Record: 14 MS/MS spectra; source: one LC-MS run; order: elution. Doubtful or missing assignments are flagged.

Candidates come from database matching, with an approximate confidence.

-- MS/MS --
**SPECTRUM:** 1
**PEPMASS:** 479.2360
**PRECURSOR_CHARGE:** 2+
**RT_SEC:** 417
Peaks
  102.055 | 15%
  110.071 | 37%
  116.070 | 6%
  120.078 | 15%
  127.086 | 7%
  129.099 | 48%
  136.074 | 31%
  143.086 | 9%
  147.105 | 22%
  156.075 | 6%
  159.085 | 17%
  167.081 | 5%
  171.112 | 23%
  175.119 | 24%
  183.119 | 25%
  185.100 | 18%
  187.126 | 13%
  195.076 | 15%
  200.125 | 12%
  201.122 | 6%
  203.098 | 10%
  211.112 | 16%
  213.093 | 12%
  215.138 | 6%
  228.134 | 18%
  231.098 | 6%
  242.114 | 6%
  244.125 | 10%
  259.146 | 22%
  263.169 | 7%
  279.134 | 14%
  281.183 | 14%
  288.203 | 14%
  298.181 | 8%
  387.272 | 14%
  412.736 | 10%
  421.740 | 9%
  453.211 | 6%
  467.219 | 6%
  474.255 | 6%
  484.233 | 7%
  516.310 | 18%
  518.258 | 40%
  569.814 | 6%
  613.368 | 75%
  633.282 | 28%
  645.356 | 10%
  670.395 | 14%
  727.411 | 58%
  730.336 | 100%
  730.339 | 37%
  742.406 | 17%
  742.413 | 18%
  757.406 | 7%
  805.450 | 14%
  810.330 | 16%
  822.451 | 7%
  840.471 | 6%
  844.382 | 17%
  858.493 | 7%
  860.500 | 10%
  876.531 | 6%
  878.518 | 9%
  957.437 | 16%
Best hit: INPDDRID
Confidence in the match: 0.98
Other contenders: none
Error: +1.2 ppm
Ion assignments: 518.258 y4+ | 633.282 y5+ | 730.336 y6+ | 844.382 y7+ | 228.134 b2+

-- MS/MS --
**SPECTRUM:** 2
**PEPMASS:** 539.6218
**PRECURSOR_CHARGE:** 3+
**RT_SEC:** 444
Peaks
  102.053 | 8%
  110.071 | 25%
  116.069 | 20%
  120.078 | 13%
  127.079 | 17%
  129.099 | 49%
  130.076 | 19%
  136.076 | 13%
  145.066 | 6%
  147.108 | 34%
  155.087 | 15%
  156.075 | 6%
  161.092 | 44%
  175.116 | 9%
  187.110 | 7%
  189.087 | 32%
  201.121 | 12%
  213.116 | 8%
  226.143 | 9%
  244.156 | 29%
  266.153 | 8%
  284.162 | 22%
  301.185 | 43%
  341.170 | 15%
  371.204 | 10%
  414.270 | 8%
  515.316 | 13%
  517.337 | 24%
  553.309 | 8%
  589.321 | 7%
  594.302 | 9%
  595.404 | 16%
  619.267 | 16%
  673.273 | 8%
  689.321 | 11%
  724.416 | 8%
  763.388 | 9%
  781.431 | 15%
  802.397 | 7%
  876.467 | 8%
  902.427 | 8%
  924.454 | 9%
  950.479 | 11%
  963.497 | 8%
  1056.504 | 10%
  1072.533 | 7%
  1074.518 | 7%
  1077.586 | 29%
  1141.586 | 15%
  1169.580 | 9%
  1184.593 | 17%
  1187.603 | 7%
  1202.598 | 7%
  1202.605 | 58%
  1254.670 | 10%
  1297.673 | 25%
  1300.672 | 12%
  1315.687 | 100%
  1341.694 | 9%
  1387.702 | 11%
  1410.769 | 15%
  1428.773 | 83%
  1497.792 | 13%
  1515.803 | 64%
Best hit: unidentified

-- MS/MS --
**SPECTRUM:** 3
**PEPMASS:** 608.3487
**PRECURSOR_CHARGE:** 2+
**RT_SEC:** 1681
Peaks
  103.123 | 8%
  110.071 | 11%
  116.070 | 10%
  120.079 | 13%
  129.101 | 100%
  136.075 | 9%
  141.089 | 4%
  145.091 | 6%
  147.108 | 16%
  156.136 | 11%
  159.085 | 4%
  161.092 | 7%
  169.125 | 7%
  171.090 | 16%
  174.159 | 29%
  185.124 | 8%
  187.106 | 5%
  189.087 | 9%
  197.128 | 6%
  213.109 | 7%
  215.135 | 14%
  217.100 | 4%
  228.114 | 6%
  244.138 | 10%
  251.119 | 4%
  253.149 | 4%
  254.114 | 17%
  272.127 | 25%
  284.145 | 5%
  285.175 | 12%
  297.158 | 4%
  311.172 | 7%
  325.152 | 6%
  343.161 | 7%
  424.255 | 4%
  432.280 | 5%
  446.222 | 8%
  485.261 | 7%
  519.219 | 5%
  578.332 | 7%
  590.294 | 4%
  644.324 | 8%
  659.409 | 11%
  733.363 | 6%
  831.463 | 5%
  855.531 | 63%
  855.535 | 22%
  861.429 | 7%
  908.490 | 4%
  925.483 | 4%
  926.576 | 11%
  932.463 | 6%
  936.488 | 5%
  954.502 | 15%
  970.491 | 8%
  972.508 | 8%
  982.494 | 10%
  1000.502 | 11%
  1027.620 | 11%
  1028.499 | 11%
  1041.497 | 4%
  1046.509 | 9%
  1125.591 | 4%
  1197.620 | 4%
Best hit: STTAPVNIATLK
Confidence in the match: 0.85
Other contenders: other, 0.15
Error: -3.5 ppm
Ion assignments: 432.280 y4+ | 659.409 y6+ | 855.531 y8+ | 926.576 y9+ | 1027.620 y10+ | 189.087 b2+ | 129.101 y1-H2O+ | 272.127 b3-H2O+ | 343.161 b4-H2O+ | 161.092 a2+ | 311.172 internal-PVN | 424.255 internal-PVNI

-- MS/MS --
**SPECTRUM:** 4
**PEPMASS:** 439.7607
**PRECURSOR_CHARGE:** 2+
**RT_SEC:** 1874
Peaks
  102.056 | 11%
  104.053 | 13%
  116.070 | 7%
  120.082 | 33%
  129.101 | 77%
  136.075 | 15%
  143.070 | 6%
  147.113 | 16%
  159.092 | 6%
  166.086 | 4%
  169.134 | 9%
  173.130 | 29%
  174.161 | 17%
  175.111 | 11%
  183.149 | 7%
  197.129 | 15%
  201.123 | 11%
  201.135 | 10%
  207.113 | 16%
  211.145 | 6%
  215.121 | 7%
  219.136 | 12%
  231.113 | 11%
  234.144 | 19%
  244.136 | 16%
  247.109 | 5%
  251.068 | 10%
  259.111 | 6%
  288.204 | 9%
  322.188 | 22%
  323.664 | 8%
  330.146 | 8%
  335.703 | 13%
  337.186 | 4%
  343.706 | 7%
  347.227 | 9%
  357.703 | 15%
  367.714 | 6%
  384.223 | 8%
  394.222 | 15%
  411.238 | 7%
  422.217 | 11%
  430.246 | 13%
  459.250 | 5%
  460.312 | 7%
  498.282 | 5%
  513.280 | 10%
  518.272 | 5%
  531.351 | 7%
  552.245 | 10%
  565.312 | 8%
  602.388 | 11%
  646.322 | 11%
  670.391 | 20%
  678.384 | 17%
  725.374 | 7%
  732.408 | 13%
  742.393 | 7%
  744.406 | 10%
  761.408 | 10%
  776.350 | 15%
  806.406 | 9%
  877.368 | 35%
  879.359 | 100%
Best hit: QFAALLSK at M+1
Confidence in the match: 0.90
Other contenders: none
Ion assignments: 147.113 y1+ | 234.144 y2+ | 347.227 y3+ | 460.312 y4+ | 531.351 y5+ | 602.388 y6+ | 129.101 y1-H2O+ | 259.111 b2-NH3+ | 330.146 b3-NH3+ | 513.280 b5-H2O+ | 120.082 F immonium

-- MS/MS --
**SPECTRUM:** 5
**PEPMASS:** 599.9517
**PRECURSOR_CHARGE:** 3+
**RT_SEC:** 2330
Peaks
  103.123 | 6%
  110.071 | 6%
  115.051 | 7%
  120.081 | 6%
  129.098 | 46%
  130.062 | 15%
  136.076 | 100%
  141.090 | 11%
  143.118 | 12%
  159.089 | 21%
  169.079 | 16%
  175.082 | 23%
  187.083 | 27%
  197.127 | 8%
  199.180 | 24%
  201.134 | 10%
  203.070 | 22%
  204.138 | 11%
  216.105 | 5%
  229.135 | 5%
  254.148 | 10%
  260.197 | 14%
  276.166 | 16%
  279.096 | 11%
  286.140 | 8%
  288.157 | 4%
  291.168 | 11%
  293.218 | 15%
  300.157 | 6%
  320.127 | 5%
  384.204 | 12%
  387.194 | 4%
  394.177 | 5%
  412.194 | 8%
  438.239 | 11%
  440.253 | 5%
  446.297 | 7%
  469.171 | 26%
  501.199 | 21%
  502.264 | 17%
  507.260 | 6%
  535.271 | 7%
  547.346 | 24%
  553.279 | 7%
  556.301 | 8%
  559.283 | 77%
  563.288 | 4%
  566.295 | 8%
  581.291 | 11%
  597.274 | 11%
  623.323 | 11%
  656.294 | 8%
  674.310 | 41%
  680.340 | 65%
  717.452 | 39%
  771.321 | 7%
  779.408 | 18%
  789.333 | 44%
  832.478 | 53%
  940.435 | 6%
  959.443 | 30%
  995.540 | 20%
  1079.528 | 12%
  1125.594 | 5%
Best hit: EGIPAGWQGLDN[Deamidated]GPETR
Confidence in the match: 0.90
Other contenders: none
Error: +0.2 ppm
Ion assignments: 276.166 y2+ | 502.264 y4+ | 559.283 y5+ | 674.310 y6+ | 789.333 y7+ | 959.443 y9+ | 300.157 b3+ | 387.194 y3-H2O+ | 656.294 y6-H2O+ | 771.321 y7-H2O+ | 507.260 b6-H2O+ | 286.140 internal-GLD | 412.194 internal-PAGW | 597.274 internal-PAGWQG | 159.089 W immonium

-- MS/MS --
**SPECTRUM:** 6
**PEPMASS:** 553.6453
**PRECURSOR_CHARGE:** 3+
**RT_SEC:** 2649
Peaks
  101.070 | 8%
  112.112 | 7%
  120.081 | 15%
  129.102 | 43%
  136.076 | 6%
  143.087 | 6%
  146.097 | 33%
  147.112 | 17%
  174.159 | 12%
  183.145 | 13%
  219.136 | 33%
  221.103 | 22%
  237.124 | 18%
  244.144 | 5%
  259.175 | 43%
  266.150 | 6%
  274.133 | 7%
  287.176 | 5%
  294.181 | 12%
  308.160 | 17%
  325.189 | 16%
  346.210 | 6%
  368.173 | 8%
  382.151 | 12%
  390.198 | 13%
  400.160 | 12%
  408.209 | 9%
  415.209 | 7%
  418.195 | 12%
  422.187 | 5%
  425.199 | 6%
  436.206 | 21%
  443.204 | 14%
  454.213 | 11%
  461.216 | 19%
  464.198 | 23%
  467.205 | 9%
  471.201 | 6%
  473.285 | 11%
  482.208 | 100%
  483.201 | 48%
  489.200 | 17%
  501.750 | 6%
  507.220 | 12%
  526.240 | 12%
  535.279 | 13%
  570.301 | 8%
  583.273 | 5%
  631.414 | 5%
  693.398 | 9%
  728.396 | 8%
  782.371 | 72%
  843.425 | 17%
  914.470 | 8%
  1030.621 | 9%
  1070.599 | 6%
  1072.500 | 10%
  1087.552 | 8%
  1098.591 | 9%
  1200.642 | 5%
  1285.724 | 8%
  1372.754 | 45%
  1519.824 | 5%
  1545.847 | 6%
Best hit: [Delta:H(2)C(2)]-IFSGNRPTTSILAQK
Confidence in the match: 0.55
Other contenders: other, 0.45
Ion assignments: 147.112 y1+ | 346.210 y3+ | 1285.724 y12+ | 1372.754 y13+ | 1519.824 y14+ | 287.176 b2+ | 1087.552 b10+ | 1200.642 b11+ | 129.102 y1-H2O+ | 535.279 b10-H2O++ | 112.112 a1+ | 101.070 Q immonium | 120.081 F immonium

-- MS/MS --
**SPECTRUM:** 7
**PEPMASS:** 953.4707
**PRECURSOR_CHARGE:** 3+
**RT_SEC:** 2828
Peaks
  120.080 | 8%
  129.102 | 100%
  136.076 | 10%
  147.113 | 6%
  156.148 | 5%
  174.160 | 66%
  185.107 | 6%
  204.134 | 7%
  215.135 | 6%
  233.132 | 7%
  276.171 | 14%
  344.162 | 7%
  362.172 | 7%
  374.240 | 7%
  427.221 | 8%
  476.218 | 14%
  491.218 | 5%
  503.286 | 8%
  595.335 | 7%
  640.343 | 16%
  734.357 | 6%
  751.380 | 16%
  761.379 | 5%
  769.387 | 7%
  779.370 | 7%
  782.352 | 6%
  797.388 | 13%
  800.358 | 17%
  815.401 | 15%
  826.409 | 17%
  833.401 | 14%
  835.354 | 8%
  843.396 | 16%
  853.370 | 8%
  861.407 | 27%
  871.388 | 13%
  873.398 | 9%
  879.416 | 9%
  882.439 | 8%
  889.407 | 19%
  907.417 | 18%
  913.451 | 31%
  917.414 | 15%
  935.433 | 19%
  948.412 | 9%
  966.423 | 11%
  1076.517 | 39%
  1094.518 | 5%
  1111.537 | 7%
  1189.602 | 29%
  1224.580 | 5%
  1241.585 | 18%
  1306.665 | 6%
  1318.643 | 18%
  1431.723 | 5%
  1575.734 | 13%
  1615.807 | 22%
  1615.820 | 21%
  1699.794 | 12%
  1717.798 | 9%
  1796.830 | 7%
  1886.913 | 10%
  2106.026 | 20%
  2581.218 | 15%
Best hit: FKPTYNPYTEPSLEIYSWHEGLGK at M+2
Confidence in the match: 0.99
Other contenders: none
Ion assignments: 147.113 y1+ | 204.134 y2+ | 374.240 y4+ | 503.286 y5+ | 640.343 y6+ | 826.409 y7+ | 913.451 y8+ | 1076.517 y9+ | 1189.602 y10+ | 1318.643 y11+ | 1431.723 y12+ | 1615.807 y14+ | 2106.026 y18+ | 2581.218 y22+ | 276.171 b2+ | 751.380 b6+ | 1241.585 b10+ | 129.102 y1-H2O+ | 734.357 b6-NH3+ | 1094.518 b9-H2O+ | 882.439 b15-NH3++ | 344.162 internal-PTY-H2O | 362.172 internal-PTY | 427.221 internal-EPSL | 476.218 internal-PTYN | 120.080 F immonium | 136.076 Y immonium

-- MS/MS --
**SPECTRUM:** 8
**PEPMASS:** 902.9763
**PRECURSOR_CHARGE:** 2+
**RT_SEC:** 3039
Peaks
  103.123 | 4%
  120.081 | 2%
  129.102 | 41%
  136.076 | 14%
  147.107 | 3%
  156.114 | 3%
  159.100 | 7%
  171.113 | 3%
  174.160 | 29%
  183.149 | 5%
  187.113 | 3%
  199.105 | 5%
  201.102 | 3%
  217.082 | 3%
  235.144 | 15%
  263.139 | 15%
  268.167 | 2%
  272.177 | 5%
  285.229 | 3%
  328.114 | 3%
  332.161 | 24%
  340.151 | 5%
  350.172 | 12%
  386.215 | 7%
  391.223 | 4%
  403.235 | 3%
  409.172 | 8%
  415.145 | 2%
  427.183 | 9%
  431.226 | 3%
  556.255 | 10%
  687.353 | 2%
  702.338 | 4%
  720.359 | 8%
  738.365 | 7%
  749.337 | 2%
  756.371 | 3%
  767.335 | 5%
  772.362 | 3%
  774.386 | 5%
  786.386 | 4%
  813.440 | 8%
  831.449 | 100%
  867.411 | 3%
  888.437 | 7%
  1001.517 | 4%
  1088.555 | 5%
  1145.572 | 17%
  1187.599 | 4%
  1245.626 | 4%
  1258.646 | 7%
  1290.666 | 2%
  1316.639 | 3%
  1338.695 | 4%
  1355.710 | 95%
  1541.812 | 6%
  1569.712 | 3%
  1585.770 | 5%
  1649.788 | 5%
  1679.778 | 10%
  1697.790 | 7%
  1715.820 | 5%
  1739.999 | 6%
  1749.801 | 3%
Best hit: YVSVPLGSINSMGLPNR at M+1
Confidence in the match: 0.99
Other contenders: none
Ion assignments: 386.215 y3+ | 774.386 y7+ | 888.437 y8+ | 1001.517 y9+ | 1088.555 y10+ | 1145.572 y11+ | 1258.646 y12+ | 1355.710 y13+ | 1541.812 y15+ | 263.139 b2+ | 350.172 b3+ | 1338.695 y13-NH3+ | 332.161 b3-H2O+ | 431.226 b4-H2O+ | 235.144 a2+ | 171.113 internal-LG | 268.167 internal-PLG | 136.076 Y immonium

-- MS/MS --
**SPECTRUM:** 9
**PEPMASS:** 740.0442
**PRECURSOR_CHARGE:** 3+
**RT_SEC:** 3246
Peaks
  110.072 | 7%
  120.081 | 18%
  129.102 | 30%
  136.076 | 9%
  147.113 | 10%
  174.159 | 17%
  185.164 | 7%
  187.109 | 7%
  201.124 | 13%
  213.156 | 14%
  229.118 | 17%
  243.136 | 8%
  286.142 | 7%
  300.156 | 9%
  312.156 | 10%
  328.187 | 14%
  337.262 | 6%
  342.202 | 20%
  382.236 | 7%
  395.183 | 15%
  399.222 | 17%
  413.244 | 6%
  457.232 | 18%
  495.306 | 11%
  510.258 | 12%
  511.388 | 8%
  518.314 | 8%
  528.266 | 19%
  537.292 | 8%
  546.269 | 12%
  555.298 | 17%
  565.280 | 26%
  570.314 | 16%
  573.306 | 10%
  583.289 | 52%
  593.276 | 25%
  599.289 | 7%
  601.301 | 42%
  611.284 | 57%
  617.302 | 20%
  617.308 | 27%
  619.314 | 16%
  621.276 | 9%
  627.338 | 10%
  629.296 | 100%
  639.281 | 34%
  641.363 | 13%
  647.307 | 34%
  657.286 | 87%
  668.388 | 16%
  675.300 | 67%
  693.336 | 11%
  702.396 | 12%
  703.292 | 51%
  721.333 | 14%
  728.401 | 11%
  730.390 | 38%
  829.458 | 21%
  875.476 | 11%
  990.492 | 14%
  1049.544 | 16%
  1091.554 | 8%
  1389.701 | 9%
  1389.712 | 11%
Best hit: PVDPHAIVPSNTDFAFSLYK
Confidence in the match: 0.99
Other contenders: none
Error: +0.1 ppm
Ion assignments: 147.113 y1+ | 728.401 y6+ | 875.476 y7+ | 990.492 y8+ | 1091.554 y9+ | 312.156 b3+ | 546.269 b5+ | 617.302 b6+ | 730.390 b7+ | 829.458 b8+ | 129.102 y1-H2O+ | 528.266 b5-H2O+ | 599.289 b6-H2O+ | 300.156 b6-H2O++ | 555.298 b11-H2O++ | 702.396 a7+ | 110.072 H immonium | 120.081 F immonium | 136.076 Y immonium

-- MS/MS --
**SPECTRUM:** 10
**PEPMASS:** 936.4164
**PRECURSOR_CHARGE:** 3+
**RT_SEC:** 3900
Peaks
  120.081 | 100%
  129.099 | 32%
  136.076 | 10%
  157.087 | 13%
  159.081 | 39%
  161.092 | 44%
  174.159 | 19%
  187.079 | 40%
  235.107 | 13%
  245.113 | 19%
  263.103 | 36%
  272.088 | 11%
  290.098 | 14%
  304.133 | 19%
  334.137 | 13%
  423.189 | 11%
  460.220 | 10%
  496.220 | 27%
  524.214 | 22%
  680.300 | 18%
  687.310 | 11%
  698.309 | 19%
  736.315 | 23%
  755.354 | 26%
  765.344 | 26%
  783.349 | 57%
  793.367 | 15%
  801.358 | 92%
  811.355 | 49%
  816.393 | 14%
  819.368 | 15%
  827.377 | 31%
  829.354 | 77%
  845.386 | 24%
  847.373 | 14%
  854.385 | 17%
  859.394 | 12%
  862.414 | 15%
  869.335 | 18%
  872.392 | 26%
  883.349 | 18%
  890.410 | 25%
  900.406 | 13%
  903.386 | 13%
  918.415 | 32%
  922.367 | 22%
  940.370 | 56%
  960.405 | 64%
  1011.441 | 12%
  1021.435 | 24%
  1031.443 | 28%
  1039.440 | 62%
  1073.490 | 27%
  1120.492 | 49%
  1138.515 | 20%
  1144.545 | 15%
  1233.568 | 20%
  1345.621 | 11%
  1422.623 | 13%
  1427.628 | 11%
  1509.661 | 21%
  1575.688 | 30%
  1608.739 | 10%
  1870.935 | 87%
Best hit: GVM[Oxidation]GYTEDAVVSSDFLGDTHSSIFDAA
Confidence in the match: 0.90
Other contenders: none
Error: -0.2 ppm
Ion assignments: 161.092 y2+ | 423.189 y4+ | 1120.492 y11+ | 1233.568 y12+ | 304.133 b3+ | 524.214 b5+ | 869.335 b8+ | 940.370 b9+ | 1039.440 b10+ | 1138.515 b11+ | 460.220 b5-CH4SO+ | 922.367 b9-H2O+ | 1021.435 b10-H2O+ | 496.220 a5+ | 1011.441 a10+ | 272.088 internal-SSD-H2O | 290.098 internal-SSD | 334.137 internal-FDA | 120.081 F immonium | 136.076 Y immonium

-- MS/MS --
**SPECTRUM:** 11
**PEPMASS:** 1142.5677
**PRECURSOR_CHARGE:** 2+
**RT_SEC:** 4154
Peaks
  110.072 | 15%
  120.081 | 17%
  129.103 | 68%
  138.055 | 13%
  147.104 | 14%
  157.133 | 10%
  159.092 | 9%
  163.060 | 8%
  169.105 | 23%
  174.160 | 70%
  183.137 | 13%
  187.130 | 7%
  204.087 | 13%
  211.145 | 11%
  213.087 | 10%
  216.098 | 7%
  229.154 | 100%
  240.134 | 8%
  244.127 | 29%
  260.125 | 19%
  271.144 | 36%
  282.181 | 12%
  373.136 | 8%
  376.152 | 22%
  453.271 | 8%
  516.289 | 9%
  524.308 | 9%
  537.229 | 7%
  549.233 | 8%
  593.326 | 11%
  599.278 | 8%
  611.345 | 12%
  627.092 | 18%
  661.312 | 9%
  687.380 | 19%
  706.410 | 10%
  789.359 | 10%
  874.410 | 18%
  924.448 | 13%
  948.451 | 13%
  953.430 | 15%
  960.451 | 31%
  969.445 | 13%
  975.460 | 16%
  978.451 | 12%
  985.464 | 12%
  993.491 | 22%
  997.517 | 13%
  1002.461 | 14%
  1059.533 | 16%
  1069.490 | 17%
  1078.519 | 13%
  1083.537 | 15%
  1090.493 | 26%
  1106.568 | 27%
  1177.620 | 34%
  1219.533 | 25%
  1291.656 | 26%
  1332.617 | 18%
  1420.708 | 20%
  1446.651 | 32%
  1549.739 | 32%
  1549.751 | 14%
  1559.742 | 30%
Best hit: APIIESILNLESENEDNNIR at M+1
Confidence in the match: 0.90
Other contenders: none
Ion assignments: 516.289 y4+ | 874.410 y7+ | 1090.493 y9+ | 1219.533 y10+ | 1332.617 y11+ | 1446.651 y12+ | 1559.742 y13+ | 1106.568 y19++ | 282.181 b3+ | 524.308 b5+ | 611.345 b6+ | 593.326 b6-H2O+ | 706.410 b7-H2O+

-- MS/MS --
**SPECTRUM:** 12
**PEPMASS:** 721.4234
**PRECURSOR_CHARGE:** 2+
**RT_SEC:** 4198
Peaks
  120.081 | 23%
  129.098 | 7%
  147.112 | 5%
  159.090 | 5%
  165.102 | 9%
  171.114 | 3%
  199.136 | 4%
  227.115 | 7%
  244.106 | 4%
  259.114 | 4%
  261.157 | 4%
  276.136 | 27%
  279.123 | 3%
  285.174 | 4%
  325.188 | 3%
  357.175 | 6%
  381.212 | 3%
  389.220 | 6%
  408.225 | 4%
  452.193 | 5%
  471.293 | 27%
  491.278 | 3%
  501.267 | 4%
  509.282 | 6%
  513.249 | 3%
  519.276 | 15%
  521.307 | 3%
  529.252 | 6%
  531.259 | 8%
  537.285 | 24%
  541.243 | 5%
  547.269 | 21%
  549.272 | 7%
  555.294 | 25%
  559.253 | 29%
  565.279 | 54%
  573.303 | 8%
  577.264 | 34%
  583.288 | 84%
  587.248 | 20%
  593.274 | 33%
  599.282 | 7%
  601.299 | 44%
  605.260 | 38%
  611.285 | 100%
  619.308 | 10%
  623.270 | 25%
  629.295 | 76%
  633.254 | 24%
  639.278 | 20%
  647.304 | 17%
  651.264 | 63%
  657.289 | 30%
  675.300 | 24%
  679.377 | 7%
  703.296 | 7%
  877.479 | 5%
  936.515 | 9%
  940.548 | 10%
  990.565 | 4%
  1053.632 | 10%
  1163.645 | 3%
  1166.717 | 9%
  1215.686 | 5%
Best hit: FQIIDQLLPNLK
Confidence in the match: 0.50
Other contenders: other, 0.50
Ion assignments: 147.112 y1+ | 471.293 y4+ | 940.548 y8+ | 1053.632 y9+ | 1166.717 y10+ | 276.136 b2+ | 389.220 b3+ | 120.081 F immonium

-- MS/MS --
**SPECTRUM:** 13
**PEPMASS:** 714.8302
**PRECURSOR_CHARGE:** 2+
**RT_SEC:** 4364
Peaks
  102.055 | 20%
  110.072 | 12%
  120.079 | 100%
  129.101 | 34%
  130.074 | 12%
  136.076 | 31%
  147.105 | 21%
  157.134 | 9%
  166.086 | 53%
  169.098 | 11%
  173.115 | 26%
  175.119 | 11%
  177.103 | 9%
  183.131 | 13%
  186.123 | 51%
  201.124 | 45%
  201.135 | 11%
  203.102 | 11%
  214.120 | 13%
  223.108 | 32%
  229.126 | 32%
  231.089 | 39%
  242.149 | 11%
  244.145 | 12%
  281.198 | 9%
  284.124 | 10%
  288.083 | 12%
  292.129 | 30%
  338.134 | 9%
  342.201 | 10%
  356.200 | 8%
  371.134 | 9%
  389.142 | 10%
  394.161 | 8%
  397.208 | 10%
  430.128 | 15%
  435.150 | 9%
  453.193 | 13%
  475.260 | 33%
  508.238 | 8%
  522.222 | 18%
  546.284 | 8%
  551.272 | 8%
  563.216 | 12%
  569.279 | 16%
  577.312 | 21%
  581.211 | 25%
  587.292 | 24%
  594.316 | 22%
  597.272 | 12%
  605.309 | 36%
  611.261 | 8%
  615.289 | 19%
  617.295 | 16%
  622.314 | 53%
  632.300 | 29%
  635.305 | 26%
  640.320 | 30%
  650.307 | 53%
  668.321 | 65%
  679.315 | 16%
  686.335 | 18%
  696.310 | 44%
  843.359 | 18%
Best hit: TEYQLLDIDDGF
Confidence in the match: 0.99
Other contenders: none
Error: +0.1 ppm
Ion assignments: 166.086 y1+ | 223.108 y2+ | 338.134 y3+ | 394.161 b3+ | 522.222 b4+ | 635.305 b5+ | 435.150 y4-H2O+ | 617.295 b5-H2O+ | 203.102 a2+ | 288.083 internal-DDG | 342.201 internal-LLD | 102.055 E immonium | 120.079 F immonium | 136.076 Y immonium

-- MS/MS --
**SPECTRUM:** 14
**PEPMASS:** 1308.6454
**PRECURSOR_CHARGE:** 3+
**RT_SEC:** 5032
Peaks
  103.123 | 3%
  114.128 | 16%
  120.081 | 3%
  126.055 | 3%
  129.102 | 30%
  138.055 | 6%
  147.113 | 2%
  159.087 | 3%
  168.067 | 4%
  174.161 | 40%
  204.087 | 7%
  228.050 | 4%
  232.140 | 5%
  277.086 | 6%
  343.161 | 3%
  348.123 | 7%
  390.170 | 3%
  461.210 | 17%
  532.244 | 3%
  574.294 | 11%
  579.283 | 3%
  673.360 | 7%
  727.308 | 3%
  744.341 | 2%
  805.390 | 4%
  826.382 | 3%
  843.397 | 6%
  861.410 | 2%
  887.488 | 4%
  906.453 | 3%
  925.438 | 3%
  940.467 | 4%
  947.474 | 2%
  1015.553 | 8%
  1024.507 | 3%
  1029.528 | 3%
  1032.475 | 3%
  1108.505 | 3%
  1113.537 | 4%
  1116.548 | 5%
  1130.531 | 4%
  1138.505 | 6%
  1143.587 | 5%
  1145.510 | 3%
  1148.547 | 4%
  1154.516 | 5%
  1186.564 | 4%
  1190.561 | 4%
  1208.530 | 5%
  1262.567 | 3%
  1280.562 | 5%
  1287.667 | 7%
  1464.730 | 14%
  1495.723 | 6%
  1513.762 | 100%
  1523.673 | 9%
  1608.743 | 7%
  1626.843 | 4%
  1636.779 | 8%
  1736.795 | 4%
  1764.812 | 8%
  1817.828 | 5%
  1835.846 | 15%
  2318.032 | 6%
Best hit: VFMEQPHYTENFIQAIM[Oxidation]EAIPEGSQGATLVIGGDGR at M+2
Confidence in the match: 0.90
Other contenders: none
Ion assignments: 232.140 y2+ | 461.210 y5+ | 574.294 y6+ | 673.360 y7+ | 887.488 y9+ | 1015.553 y11+ | 1287.667 y14+ | 1513.762 y16+ | 1626.843 y17+ | 1143.587 y23++ | 1032.475 b8+ | 1262.567 b10+ | 1523.673 b12+ | 1764.812 b14+ | 1835.846 b15+ | 1817.828 b15-H2O+ | 277.086 internal-M[Oxidation]E | 343.161 internal-IGGD | 348.123 internal-M[Oxidation]EA | 390.170 internal-IM[Oxidation]E | 120.081 F immonium

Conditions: The proteins were cleaved with trypsin.